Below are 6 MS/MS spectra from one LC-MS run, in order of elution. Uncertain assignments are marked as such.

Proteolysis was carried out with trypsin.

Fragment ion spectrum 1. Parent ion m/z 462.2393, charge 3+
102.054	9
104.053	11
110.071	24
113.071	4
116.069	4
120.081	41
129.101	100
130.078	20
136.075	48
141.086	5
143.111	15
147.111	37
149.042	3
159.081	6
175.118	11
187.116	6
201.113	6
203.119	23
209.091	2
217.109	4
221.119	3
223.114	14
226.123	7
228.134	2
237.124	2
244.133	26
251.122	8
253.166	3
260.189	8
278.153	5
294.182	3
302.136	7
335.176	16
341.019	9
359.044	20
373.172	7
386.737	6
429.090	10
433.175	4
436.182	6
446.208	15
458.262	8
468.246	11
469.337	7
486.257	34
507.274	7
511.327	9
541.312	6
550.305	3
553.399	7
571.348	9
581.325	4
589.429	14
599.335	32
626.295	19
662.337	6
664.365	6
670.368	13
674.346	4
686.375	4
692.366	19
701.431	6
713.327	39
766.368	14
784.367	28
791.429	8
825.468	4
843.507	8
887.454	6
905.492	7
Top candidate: KDELIASYQGMK via the M+2 peak
Probability correct: 99%
Chemical formula: C60H99N15O20S; Observed mass: 1383.696 Da (M+2 peak); Order taken from the database: K1-D2, Y8-Q9
Fragment ions:
* 102.05 = immonium E
* 104.05 = immonium M
* 129.10 = y1-H2O+
* 136.08 = immonium Y
* 147.11 = y1+
* 226.12 = b2-H2O+
* 244.13 = b2+
* 278.15 = y2+
* 335.18 = y3+
* 373.17 = b3+
* 436.18 = internal-SYQG
* 446.21 = y4-NH3+
* 458.26 = a4+
* 468.25 = b4-H2O+
* 486.26 = b4+
* 571.35 = a5+
* 581.33 = b5-H2O+
* 599.34 = b5+
* 626.30 = y5+
* 670.37 = b6+
* 713.33 = y6+
* 784.37 = y7+

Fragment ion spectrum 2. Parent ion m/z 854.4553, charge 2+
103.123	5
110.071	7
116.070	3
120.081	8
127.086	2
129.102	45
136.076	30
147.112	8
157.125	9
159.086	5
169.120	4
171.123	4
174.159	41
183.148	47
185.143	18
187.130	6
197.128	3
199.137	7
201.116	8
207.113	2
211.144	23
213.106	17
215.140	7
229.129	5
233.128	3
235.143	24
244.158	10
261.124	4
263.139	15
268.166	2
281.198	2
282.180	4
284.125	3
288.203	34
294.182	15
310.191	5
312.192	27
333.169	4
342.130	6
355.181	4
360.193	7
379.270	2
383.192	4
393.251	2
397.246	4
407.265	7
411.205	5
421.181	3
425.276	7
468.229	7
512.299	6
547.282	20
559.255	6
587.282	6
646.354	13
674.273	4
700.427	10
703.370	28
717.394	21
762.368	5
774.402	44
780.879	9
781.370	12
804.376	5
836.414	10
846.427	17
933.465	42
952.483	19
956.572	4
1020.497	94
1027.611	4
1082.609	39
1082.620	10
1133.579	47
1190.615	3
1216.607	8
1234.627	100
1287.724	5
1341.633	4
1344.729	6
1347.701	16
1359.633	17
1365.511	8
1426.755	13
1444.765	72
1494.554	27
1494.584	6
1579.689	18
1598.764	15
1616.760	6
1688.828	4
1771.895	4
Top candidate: VYPITLSSEAVGSDLR via the M+1 peak
Probability correct: 99%
Chemical formula: C75H123N19O26; Observed mass: 1706.896 Da (M+1 peak); Order taken from the database: V1-Y2, G12-D14, L15-R16
Fragment ions:
* 136.08 = immonium Y
* 183.15 = internal-PI-CO
* 197.13 = internal-IT-H2O
* 211.14 = internal-PI
* 215.14 = internal-IT
* 233.13 = internal-YP-CO
* 235.14 = a2+
* 261.12 = internal-YP
* 263.14 = b2+
* 288.20 = y2+
* 294.18 = internal-PIT-H2O
* 312.19 = internal-PIT
* 360.19 = b3+
* 425.28 = internal-PITL
* 547.28 = y5+
* 646.35 = y6+
* 717.39 = y7+
* 846.43 = y8+
* 933.47 = y9+
* 1020.50 = y10+
* 1133.58 = y11+
* 1216.61 = y12-H2O+
* 1234.63 = y12+
* 1347.70 = y13+
* 1426.76 = y14-H2O+
* 1444.77 = y14+

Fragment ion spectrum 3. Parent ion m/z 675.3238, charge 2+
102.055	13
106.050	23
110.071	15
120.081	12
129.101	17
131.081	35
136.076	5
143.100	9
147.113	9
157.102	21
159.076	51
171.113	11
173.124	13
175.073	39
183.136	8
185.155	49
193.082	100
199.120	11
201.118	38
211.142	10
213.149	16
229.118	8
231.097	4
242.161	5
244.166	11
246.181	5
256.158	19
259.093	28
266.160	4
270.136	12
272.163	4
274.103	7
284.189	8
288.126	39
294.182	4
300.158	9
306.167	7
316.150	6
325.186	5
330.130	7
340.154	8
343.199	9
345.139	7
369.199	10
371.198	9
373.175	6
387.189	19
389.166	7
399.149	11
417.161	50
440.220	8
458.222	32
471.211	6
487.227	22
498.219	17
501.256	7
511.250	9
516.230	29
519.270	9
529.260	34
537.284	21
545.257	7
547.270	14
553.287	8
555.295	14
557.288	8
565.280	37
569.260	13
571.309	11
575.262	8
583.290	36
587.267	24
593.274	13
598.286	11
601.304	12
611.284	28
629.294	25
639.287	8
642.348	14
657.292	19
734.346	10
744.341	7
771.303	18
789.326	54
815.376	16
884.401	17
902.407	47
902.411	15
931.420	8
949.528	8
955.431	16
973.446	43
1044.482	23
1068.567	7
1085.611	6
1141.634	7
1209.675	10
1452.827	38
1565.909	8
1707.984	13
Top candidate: SAEEVASDIAALSS
Probability correct: 99%
Chemical formula: C55H92N14O25; Observed mass: 1348.633 Da; Peptide ends: one end was not made by the enzyme; Order taken from the database: S1-A2, S7-D8
Fragment ions:
* 102.06 = immonium E
* 106.05 = y1+
* 131.08 = a2+
* 159.08 = b2+
* 175.07 = y2-H2O+
* 193.08 = y2+
* 272.16 = internal-ALS
* 274.10 = internal-ASD
* 306.17 = y3+
* 316.15 = internal-SDI
* 330.13 = internal-AEE
* 343.20 = internal-AALS
* 373.18 = internal-VASD
* 387.19 = internal-EVAS
* 389.17 = a4+
* 399.15 = b4-H2O+
* 417.16 = b4+
* 498.22 = b5-H2O+
* 516.23 = b5+
* 569.26 = b6-H2O+
* 587.27 = b6+
* 789.33 = b8+
* 884.40 = b9-H2O+
* 902.41 = b9+
* 955.43 = b10-H2O+
* 973.45 = b10+
* 1044.48 = b11+

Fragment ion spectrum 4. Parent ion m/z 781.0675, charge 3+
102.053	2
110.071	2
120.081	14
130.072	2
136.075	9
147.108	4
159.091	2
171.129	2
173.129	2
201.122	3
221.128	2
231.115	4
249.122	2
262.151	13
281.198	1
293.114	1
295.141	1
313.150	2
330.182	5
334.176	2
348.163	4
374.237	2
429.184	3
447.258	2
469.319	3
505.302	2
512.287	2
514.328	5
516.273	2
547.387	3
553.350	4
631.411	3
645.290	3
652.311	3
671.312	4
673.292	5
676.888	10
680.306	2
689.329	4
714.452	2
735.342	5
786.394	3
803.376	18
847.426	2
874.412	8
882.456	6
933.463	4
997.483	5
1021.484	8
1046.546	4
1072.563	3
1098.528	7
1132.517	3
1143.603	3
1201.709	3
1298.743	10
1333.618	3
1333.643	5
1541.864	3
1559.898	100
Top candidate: FTVVSIFVNPSQFAPSEDLDK via the M+1 peak
Probability correct: 85%
Next best: another sequence or form (confidence 15%)
Chemical formula: C108H162N24O34; Observed mass: 2340.181 Da (M+1 peak); Order taken from the database: F1-T2, S5-N9, P10-Q12, P15-K21
Fragment ions:
* 120.08 = immonium F
* 221.13 = a2+
* 231.12 = b2-H2O+
* 249.12 = b2+
* 295.14 = internal-PSQ-H2O
* 313.15 = internal-PSQ
* 330.18 = b3-H2O+
* 447.26 = b4+
* 516.27 = b5-H2O+
* 803.38 = y7+
* 874.41 = y8+
* 1021.48 = y9+
* 1132.52 = y10-NH3+
* 1333.62 = y12+

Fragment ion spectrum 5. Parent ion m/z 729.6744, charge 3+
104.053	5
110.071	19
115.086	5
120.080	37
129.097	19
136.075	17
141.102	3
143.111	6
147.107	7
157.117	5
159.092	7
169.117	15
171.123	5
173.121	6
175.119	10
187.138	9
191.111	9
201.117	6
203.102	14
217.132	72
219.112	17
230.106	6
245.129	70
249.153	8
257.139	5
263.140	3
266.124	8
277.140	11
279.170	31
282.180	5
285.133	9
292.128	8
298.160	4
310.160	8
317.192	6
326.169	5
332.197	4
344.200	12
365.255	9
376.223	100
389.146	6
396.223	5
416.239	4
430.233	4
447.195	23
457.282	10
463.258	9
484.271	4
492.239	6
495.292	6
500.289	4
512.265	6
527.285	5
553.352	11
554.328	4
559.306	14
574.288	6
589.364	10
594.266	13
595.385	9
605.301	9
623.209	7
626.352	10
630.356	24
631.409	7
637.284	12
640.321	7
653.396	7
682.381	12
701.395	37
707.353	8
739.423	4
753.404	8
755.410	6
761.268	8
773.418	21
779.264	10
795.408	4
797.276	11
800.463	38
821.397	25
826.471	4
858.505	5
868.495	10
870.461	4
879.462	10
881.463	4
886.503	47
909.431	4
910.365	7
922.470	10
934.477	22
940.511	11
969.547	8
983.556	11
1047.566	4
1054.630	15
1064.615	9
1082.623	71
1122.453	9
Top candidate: MSQM[Oxidation]ESSIETIINIFHQY
Probability correct: 80%
Next best: M[Oxidation]SQMESSIETIINIFHQY (confidence 15%)
Observed mass: 2186.001 Da
Fragment ions, taking the likeliest candidate:
* 104.05 = immonium M
* 110.07 = immonium H
* 120.08 = immonium F
* 136.08 = immonium Y
* 292.13 = y2-H2O+
* 447.20 = y3+
* 594.27 = y4+
* 623.21 = b5+
* 707.35 = y5+
* 779.26 = b7-H2O+
* 797.28 = b7+
* 821.40 = y6+
* 910.37 = b8+
* 934.48 = y7+
* 1047.57 = y8+
* 1122.45 = b10-H2O+

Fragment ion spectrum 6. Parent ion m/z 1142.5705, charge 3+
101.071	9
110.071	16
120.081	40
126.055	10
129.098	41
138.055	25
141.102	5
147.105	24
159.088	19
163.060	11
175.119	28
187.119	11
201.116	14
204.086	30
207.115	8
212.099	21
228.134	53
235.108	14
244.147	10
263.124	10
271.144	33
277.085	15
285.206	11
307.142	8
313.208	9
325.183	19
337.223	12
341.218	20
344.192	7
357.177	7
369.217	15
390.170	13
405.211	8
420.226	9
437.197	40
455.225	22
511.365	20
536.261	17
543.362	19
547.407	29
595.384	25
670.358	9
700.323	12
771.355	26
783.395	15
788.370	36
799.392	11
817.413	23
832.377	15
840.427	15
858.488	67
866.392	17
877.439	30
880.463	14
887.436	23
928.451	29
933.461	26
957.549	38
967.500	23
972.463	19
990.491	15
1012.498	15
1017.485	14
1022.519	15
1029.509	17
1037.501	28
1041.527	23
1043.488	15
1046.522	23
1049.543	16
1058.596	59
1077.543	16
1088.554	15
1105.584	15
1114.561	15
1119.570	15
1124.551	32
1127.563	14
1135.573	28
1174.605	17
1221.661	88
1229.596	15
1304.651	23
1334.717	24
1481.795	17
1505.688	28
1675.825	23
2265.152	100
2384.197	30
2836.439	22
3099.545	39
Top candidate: LPNPFTEELDGKPTDSSDFIYTVWEGIVVR via the M+1 peak
Probability correct: 90%
Chemical formula: C157H234N36O50; Observed mass: 3424.690 Da (M+1 peak); Order taken from the database: L1-N3, P4-T6, D10-D18, F19-I20, W24-E25, G26-V29
Fragment ions:
* 120.08 = immonium F
* 175.12 = y1+
* 325.18 = b3+
* 405.21 = b4-NH3+
* 543.36 = y5+
* 670.36 = b6+
* 799.39 = b7+
* 858.49 = y7+
* 877.44 = y15-NH3++
* 928.45 = b8+
* 957.55 = y8+
* 972.46 = b18++
* 1041.53 = b9+
* 1058.60 = y9+
* 1221.66 = y10+
* 1304.65 = y23-H2O++
* 1481.80 = y12+
* 2384.20 = y21+